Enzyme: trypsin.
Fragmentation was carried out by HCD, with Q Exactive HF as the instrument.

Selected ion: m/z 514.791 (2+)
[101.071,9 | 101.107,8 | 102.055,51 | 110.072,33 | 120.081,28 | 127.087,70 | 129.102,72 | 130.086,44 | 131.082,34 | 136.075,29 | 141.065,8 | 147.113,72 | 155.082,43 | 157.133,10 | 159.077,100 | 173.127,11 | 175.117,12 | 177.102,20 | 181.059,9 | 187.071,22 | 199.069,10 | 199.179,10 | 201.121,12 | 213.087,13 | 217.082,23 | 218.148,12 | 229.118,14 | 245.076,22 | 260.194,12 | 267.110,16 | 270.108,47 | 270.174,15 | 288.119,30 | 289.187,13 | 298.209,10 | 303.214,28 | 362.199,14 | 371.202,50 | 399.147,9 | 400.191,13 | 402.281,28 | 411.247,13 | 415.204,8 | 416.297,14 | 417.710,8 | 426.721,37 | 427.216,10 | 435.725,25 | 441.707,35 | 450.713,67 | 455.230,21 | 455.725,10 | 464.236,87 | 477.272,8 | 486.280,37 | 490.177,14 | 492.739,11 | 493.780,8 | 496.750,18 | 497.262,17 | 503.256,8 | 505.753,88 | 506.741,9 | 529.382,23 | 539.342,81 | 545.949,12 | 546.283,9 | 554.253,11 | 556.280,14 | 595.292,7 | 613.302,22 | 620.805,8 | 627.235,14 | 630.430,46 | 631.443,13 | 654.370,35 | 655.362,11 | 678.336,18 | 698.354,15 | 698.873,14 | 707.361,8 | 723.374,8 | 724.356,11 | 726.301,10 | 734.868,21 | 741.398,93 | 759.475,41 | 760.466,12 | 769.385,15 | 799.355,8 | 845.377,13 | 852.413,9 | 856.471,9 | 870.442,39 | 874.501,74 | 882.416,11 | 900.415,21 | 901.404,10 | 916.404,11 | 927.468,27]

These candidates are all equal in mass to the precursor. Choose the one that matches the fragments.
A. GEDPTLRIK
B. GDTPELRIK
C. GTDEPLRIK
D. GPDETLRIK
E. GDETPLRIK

D

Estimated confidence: firm, 99%
Fragment matches: 874.501 [y(7)]; 129.102 [y(1)-H2O]; 147.113 [y(1)]; 127.087 [a(2)]; 102.055 [imm E]; 270.108 [b(3)]; 630.430 [y(5)]; 130.086 [y(1)-NH3]; 155.082 [b(2)]; 759.475 [y(6)]; 486.280 [y(8)++]; 529.382 [y(4)]; 769.385 [b(7)]; 416.297 [y(3)]; 260.194 [y(2)]; 399.147 [b(4)]; 477.272 [y(8)-H2O++]; 101.107 [imm K]